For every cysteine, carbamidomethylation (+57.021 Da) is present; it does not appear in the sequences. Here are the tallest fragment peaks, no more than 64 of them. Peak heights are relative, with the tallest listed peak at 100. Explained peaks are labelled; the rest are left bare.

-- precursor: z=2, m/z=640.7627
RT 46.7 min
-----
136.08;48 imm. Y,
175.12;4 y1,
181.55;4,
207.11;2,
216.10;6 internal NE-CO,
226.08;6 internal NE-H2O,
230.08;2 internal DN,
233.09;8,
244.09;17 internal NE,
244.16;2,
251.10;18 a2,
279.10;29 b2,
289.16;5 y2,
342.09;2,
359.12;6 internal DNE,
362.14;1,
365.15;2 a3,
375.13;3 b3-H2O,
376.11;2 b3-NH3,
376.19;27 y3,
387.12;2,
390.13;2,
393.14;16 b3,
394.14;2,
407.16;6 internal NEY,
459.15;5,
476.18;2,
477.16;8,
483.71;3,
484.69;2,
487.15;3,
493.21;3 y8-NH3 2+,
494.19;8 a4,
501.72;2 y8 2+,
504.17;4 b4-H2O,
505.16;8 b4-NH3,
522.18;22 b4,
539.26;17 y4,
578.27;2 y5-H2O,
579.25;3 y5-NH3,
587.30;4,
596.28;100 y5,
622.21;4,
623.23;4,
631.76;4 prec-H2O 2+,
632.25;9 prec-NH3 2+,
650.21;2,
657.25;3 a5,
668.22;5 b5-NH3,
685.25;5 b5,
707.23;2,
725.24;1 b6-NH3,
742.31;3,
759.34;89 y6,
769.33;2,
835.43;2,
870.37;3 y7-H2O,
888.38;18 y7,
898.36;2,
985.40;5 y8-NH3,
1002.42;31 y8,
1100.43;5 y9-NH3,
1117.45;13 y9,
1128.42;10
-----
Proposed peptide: YDNEYGYSNR
Certainty: almost certain
Other candidates: -
Modified residues: none
Elemental formula: C55H73N15O21
Calculated mass: 1279.5105 Da
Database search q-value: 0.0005
Precursor neutral mass: 1279.511 Da
Termini: one end was not made by the enzyme

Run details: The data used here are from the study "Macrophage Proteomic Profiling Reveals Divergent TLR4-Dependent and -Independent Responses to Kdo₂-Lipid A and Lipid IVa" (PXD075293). Sample source (organism): Mus musculus. Conditions of this sample: strain: immortalized bone-marrow-derived macrophages (iBMDM); material: cells; genotype: wild type; treatment: Pam3CSK4 priming then transfected Kdo2-lipid A (double stimulation); time: 6 h priming then 24 h transfection. The proteins underwent trypsin digestion. Instrument: LTQ Orbitrap Elite; fragmentation: HCD.